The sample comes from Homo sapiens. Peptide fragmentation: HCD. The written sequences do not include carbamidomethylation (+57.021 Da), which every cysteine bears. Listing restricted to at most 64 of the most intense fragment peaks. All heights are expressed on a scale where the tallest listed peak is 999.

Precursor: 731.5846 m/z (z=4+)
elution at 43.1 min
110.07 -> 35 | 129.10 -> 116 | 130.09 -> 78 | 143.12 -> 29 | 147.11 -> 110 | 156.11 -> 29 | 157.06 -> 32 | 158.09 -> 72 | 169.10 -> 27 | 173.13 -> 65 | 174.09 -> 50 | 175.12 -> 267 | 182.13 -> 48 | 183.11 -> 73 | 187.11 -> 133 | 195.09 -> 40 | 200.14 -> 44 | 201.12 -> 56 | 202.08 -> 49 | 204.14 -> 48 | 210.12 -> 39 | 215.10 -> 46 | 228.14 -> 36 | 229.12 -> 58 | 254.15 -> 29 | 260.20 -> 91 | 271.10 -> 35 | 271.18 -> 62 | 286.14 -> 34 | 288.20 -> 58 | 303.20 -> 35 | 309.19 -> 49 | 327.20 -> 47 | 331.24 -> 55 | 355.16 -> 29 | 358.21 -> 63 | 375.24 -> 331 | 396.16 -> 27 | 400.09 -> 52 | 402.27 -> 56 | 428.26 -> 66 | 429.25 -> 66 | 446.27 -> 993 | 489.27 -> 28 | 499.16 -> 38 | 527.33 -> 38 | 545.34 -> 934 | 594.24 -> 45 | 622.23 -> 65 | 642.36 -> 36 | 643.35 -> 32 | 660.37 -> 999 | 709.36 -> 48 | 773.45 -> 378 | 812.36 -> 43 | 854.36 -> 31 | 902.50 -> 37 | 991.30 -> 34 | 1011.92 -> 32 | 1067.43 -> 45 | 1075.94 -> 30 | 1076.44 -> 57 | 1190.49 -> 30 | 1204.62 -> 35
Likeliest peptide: DRMKNSCIVCNM(ox)GHSNTEIDVASLR (low); alternatively DRM(ox)KNSCIVCNMGHSNTEIDVASLR (low)
From protein: Adenosylhomocysteinase 3 (AHCYL2, Q96HN2)
Residues: 467-491
Protein's organism: Homo sapiens
Peak identities (top candidate): 110.07 = Imm-H | 158.09 = y1-NH3 | 173.13 = SL-CO internal | 174.09 = NS-CO internal | 175.12 = y1 | 183.11 = SL-H2O internal | 187.11 = DV-CO internal | 195.09 = GH internal | 201.12 = SL internal | 202.08 = NS internal | 215.10 = DV internal | 229.12 = ID internal | 271.18 = y2-NH3 | 286.14 = DVA internal | 288.20 = y2 | 358.21 = y3-NH3 | 375.24 = y3 | 396.16 = GHSN internal | 428.26 = y4-H2O | 429.25 = y4-NH3 | 446.27 = y4 | 527.33 = y5-H2O | 545.34 = y5 | 642.36 = y6-H2O | 643.35 = y6-NH3 | 660.37 = y6 | 773.45 = y7 | 902.50 = y8 | 1204.62 = y11